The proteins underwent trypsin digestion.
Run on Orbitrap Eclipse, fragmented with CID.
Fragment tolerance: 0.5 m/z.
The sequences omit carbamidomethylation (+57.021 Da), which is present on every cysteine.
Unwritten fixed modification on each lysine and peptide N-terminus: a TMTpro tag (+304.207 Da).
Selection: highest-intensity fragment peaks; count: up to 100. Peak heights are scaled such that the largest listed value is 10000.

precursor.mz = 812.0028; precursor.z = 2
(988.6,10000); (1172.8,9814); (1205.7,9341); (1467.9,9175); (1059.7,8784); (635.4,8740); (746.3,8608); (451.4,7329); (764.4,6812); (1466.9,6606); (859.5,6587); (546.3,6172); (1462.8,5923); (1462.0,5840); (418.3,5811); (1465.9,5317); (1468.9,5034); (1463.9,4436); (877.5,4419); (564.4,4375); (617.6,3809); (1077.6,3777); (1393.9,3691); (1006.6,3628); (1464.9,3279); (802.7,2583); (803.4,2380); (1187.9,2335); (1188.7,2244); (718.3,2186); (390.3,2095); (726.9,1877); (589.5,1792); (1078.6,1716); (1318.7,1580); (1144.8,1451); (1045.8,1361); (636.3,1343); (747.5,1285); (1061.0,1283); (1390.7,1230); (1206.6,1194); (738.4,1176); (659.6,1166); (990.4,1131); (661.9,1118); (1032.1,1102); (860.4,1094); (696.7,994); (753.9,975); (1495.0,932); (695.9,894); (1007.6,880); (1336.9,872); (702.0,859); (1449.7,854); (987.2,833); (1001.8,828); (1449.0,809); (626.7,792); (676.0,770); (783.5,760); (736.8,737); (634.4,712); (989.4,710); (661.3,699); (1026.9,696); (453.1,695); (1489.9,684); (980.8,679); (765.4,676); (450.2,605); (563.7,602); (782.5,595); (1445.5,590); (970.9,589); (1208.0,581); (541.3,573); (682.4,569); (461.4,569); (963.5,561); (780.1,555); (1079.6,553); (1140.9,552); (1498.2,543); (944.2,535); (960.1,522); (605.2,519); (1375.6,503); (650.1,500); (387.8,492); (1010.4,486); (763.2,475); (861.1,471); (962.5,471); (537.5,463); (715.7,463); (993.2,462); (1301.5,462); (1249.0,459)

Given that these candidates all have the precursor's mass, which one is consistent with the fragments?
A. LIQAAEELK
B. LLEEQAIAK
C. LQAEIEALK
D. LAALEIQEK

Answer: C
In terms of matched b and y ions, the counts are 8 for A, 8 for B, 16 for C and 5 for D.

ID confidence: 99%
Interpreted peaks: 988.6 is b6, 1172.8 is b8, 1205.7 is y8, 1059.7 is b7, 635.4 is y3, 746.3 is b4, 451.4 is y1, 764.4 is y4, 859.5 is b5, 546.3 is b2, 418.3 is b1, 877.5 is y5, 564.4 is y2, 617.6 is b3 or y3-18, 1077.6 is y7, 1006.6 is y6, 390.3 is a1, 589.5 is a3, 1078.6 is y7 isotope, 636.3 is y3 isotope, 747.5 is b4 isotope, 1206.6 is y8 isotope, 860.4 is b5 isotope, 1007.6 is y6 isotope, 989.4 is b6 isotope, 765.4 is y4 isotope